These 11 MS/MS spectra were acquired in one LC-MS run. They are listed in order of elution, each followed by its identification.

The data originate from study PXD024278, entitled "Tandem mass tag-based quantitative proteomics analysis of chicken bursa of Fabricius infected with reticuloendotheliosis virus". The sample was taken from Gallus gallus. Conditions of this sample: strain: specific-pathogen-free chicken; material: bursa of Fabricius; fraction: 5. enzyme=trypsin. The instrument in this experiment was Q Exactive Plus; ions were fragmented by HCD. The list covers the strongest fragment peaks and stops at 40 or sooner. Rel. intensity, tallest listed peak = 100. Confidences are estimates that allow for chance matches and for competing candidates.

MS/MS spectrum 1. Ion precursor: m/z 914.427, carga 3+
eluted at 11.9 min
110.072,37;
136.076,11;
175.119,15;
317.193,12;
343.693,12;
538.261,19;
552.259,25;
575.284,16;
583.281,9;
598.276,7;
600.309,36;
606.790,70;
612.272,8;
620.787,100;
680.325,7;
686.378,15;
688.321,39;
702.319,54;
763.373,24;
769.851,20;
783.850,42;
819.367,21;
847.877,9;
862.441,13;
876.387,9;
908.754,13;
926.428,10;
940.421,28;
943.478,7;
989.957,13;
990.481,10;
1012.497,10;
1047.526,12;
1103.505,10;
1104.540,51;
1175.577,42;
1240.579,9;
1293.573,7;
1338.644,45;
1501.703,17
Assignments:
| m/z | ion |
|---|---|
| 110.072 | Imm-H |
| 136.076 | Imm-Y |
| 175.119 | y1 |
| 317.193 | y3 |
| 343.693 | b4²⁺ |
| 552.259 | b7²⁺ |
| 583.281 | y6-NH3 |
| 600.309 | y6 |
| 612.272 | b8-NH3²⁺ |
| 620.787 | b8²⁺ |
| 686.378 | b4 |
| 702.319 | b9²⁺ |
| 763.373 | y7 |
| 783.850 | b10²⁺ |
| 819.367 | b11²⁺ |
| 847.877 | b12²⁺ |
| 862.441 | y8 |
| 876.387 | b13²⁺ |
| 908.754 | prec-NH3³⁺ |
| 940.421 | b14²⁺ |
| 943.478 | b6 |
| 989.957 | b15²⁺ |
| 1047.526 | y10 |
| 1103.505 | b7 |
| 1104.540 | y11 |
| 1175.577 | y12 |
| 1240.579 | b8 |
| 1338.644 | y13 |
| 1501.703 | y14 |
Proposed peptide: (+229.16)-QRGDEQC(+57.02)HYYAGGQVYPGEAAR (very strong)

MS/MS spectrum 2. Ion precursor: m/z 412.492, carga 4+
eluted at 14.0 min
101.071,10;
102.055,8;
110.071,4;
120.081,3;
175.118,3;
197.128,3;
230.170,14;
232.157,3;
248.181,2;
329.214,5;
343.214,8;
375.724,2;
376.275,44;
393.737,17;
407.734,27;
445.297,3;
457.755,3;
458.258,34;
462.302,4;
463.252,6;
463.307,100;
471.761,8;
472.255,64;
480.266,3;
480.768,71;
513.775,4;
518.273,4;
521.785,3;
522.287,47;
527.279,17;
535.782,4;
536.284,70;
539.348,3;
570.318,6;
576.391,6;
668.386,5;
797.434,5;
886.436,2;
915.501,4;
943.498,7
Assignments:
| m/z | ion |
|---|---|
| 101.071 | Imm-Q |
| 102.055 | Imm-E |
| 230.170 | whole tag |
| 232.157 | y2²⁺ |
| 343.214 | b4²⁺ |
| 376.275 | y1 |
| 407.734 | b5²⁺ |
| 445.297 | y2-H2O |
| 463.252 | b6-H2O²⁺ |
| 463.307 | y2 |
| 472.255 | b6²⁺ |
| 527.279 | b7-H2O²⁺ |
| 536.284 | b7²⁺ |
| 539.348 | b3-NH3 |
| 576.391 | y3 |
| 668.386 | b4-NH3 |
| 797.434 | b5-NH3 |
| 915.501 | a6 |
| 943.498 | b6 |
Proposed peptide: (+229.16)-LRGEEEQISK(+229.16) (very strong)

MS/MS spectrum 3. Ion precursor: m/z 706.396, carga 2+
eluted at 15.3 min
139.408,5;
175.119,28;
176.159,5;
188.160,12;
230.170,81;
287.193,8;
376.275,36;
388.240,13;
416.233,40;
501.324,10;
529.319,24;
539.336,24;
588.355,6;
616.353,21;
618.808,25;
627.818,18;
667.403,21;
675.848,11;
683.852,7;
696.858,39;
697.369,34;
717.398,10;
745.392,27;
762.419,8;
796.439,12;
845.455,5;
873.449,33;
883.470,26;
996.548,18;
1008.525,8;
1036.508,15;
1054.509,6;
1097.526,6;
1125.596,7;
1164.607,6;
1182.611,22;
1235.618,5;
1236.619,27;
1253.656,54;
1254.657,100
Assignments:
| m/z | ion |
|---|---|
| 230.170 | whole tag |
| 287.193 | b1 |
| 376.275 | y1 |
| 388.240 | a2 |
| 416.233 | b2 |
| 501.324 | a3 |
| 529.319 | b3 |
| 539.336 | y2 |
| 588.355 | a4 |
| 616.353 | b4 |
| 667.403 | y3 |
| 717.398 | a5 |
| 745.392 | b5 |
| 796.439 | y4 |
| 845.455 | a6 |
| 873.449 | b6 |
| 883.470 | y5 |
| 996.548 | y6 |
| 1036.508 | b7 |
| 1125.596 | y7 |
Proposed peptide: (+229.16)-GELSEQYK(+229.16) (very strong)

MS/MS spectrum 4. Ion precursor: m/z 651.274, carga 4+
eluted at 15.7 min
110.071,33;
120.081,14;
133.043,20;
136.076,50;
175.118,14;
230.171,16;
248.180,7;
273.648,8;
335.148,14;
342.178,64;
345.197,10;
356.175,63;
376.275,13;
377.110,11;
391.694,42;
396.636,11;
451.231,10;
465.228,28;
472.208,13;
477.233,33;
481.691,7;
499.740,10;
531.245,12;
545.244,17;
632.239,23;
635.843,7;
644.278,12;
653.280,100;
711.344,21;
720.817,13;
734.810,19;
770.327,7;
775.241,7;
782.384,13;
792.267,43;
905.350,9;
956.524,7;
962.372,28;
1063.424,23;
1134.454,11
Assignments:
| m/z | ion |
|---|---|
| 110.071 | Imm-H |
| 120.081 | Imm-F |
| 133.043 | Imm-C(cam) |
| 136.076 | Imm-Y |
| 175.118 | y1 |
| 230.171 | whole tag |
| 335.148 | y2 |
| 356.175 | b4²⁺ |
| 377.110 | C(+57.02)TD internal |
| 391.694 | b5²⁺ |
| 396.636 | y5²⁺ |
| 465.228 | b6²⁺ |
| 472.208 | y3 |
| 477.233 | b2 |
| 481.691 | y7²⁺ |
| 545.244 | b7²⁺ |
| 632.239 | y4 |
| 644.278 | b9-H2O²⁺ |
| 653.280 | b9²⁺ |
| 711.344 | b4 |
| 734.810 | b10²⁺ |
| 770.327 | b11²⁺ |
| 775.241 | y5-NH3 |
| 782.384 | b5 |
| 792.267 | y5 |
| 905.350 | y6 |
| 962.372 | y7 |
| 1063.424 | y8 |
| 1134.454 | y9 |
Proposed peptide: (+229.16)-C(+57.02)SPHAFC(+57.02)TDYATGLC(+57.02)C(+57.02)HC(+57.02)R (very strong)

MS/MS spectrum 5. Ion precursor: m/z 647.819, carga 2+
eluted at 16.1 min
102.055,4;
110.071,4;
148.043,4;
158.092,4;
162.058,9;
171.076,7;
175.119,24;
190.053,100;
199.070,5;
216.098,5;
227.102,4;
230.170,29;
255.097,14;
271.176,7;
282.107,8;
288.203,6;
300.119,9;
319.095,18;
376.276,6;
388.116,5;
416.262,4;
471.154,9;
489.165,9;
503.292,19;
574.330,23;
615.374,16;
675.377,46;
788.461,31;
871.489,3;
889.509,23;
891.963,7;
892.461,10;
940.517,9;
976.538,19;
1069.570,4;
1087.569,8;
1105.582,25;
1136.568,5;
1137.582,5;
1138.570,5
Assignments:
| m/z | ion |
|---|---|
| 102.055 | Imm-E |
| 158.092 | y1-NH3 |
| 162.058 | a1 |
| 175.119 | y1 |
| 190.053 | b1 |
| 216.098 | SQ internal |
| 255.097 | b2-CH4SO |
| 271.176 | y2-NH3 |
| 288.203 | y2 |
| 319.095 | b2 |
| 388.116 | b3-H2O |
| 416.262 | y3 |
| 489.165 | b4-H2O |
| 503.292 | y4 |
| 574.330 | y5 |
| 675.377 | y6 |
| 788.461 | y7 |
| 889.509 | y8 |
| 976.538 | y9 |
| 1087.569 | y10-H2O |
| 1105.582 | y10 |
Proposed peptide: (+42.01)-M(+15.99)ESTLTASQIR (very strong)

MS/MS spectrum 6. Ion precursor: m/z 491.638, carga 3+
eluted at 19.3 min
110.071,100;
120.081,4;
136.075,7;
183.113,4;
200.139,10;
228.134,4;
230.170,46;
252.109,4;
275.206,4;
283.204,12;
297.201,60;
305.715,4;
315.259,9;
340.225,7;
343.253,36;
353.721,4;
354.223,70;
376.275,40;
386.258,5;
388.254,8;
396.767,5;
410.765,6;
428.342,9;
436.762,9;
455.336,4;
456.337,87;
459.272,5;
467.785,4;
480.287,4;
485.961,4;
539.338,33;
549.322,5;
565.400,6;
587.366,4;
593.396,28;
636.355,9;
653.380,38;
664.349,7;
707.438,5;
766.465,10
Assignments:
| m/z | ion |
|---|---|
| 110.071 | Imm-H |
| 136.075 | Imm-Y |
| 200.139 | NL-CO internal |
| 228.134 | NL internal |
| 230.170 | whole tag |
| 252.109 | HN internal |
| 297.201 | b3²⁺ |
| 315.259 | a1 |
| 343.253 | b1 |
| 354.223 | b4²⁺ |
| 376.275 | y1 |
| 410.765 | b5²⁺ |
| 428.342 | a2 |
| 456.337 | b2 |
| 459.272 | b6-NH3²⁺ |
| 467.785 | b6²⁺ |
| 485.961 | prec-NH3³⁺ |
| 539.338 | y2 |
| 549.322 | b7²⁺ |
| 565.400 | a3 |
| 593.396 | b3 |
| 636.355 | y3-NH3 |
| 653.380 | y3 |
| 707.438 | b4 |
| 766.465 | y4 |
Proposed peptide: (+229.16)-LIHNLNYK(+229.16) (very strong)

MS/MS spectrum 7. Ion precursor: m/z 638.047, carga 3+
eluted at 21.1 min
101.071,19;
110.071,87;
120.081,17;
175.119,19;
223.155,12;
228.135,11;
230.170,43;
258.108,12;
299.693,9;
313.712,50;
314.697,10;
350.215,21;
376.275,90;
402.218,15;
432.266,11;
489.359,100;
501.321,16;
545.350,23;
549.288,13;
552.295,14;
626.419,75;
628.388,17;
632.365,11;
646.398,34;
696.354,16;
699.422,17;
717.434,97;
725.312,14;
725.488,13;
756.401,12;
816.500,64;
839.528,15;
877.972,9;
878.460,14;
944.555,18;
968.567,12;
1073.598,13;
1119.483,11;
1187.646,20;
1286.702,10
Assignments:
| m/z | ion |
|---|---|
| 101.071 | Imm-Q |
| 110.071 | Imm-H |
| 228.135 | VQ internal |
| 230.170 | whole tag |
| 258.108 | QE internal |
| 313.712 | y3²⁺ |
| 350.215 | VHL internal |
| 376.275 | y1 |
| 432.266 | b2 |
| 489.359 | y2 |
| 545.350 | b3 |
| 626.419 | y3 |
| 628.388 | b4-H2O |
| 632.365 | prec-NH3³⁺ |
| 646.398 | b4 |
| 699.422 | b5-H2O |
| 717.434 | b5 |
| 725.488 | y4 |
| 816.500 | b6 |
| 839.528 | y5 |
| 944.555 | b7 |
| 968.567 | y6 |
| 1073.598 | b8 |
| 1187.646 | b9 |
| 1286.702 | b10 |
Proposed peptide: (+229.16)-TTITAVQENVHLK(+229.16) (very strong)

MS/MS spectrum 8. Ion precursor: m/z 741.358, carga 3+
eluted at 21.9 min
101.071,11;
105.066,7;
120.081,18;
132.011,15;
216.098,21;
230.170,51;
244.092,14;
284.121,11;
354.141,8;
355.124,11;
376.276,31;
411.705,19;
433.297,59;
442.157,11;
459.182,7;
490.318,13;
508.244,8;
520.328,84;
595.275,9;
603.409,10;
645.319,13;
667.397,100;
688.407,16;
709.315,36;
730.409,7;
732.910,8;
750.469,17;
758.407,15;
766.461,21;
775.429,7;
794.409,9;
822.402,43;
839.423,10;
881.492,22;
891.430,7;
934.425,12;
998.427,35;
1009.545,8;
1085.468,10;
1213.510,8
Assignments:
| m/z | ion |
|---|---|
| 101.071 | Imm-Q |
| 120.081 | Imm-F |
| 216.098 | SQ internal |
| 230.170 | whole tag |
| 244.092 | QD internal |
| 376.276 | y1 |
| 433.297 | y2 |
| 459.182 | SQQD internal |
| 520.328 | y3 |
| 667.397 | y4 |
| 766.461 | y5 |
| 881.492 | y6 |
| 934.425 | b6-CH4SO |
| 998.427 | b6 |
| 1009.545 | y7 |
| 1085.468 | b7 |
| 1213.510 | b8 |
Proposed peptide: (+229.16)-M(+15.99)M(+15.99)SNLC(+57.02)SQQDVFSGK(+229.16) (very strong)

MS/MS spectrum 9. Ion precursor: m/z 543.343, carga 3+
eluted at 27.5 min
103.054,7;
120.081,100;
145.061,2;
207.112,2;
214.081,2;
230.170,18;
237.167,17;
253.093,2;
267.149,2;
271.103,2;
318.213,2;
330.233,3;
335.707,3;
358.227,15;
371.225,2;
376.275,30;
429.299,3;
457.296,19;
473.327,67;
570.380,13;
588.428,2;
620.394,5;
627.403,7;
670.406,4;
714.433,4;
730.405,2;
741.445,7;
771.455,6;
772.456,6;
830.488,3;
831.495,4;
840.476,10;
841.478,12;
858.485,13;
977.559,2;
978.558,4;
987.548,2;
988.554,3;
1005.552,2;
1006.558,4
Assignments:
| m/z | ion |
|---|---|
| 230.170 | whole tag |
| 330.233 | y4²⁺ |
| 376.275 | y1 |
| 588.428 | y3 |
| 670.406 | b5 |
| 741.445 | b6 |
Proposed peptide: (+229.16)-IAAGQAVEAIVK(+229.16) (strong)
Apparently also in the isolation window: (+229.16)-QVIGSGSFFPK(+229.16), charge 3, m/z 542.32; its peaks: b2 457.296, y2 473.327, b3 570.380, y3 620.394, b4 627.403, b5 714.433, b6 771.455, b7 858.485, b8 1005.552

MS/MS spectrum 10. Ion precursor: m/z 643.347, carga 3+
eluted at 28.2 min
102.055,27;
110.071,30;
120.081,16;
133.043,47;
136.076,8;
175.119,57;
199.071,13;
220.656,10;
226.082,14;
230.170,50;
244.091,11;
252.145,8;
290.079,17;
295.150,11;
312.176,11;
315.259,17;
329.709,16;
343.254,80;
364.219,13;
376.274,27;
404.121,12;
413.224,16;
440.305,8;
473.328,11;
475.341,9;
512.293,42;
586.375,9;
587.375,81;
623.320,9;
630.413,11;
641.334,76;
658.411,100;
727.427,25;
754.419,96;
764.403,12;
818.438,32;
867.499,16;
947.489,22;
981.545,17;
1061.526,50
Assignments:
| m/z | ion |
|---|---|
| 102.055 | Imm-E |
| 110.071 | Imm-H |
| 120.081 | Imm-F |
| 133.043 | Imm-C(cam) |
| 175.119 | y1 |
| 226.082 | EN-H2O internal |
| 230.170 | whole tag |
| 244.091 | EN internal |
| 290.079 | C(+57.02)E internal |
| 295.150 | y2-NH3 |
| 312.176 | y2 |
| 315.259 | a1 |
| 343.254 | b1 |
| 404.121 | C(+57.02)EN internal |
| 413.224 | y3 |
| 440.305 | b2 |
| 512.293 | y4 |
| 587.375 | b3 |
| 623.320 | y5-H2O |
| 630.413 | a4 |
| 641.334 | y5 |
| 658.411 | b4 |
| 754.419 | y6 |
| 818.438 | b5 |
| 867.499 | y7 |
| 947.489 | b6 |
| 981.545 | y8 |
| 1061.526 | b7 |
Proposed peptide: (+229.16)-LPFAC(+57.02)ENIIEVTHR (very strong)

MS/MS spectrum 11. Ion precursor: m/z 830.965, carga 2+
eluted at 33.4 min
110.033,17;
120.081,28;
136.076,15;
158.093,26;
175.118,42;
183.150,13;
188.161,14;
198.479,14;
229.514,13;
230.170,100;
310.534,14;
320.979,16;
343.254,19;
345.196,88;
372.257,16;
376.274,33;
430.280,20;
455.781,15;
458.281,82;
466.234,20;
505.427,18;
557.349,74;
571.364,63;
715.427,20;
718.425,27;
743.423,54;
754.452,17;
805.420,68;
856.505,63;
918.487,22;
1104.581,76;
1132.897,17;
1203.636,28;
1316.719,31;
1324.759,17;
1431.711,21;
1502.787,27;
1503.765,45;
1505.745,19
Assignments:
| m/z | ion |
|---|---|
| 136.076 | Imm-Y |
| 158.093 | y1-NH3 |
| 175.118 | y1 |
| 230.170 | whole tag |
| 345.196 | b1 |
| 430.280 | a2 |
| 458.281 | b2 |
| 466.234 | y3 |
| 557.349 | b3 |
| 715.427 | a4 |
| 743.423 | b4 |
| 805.420 | y6 |
| 856.505 | b5 |
| 918.487 | y7 |
| 1104.581 | y8 |
| 1203.636 | y9 |
| 1316.719 | y10 |
Proposed peptide: (+229.16)-DLVWLPIEQYR (very strong)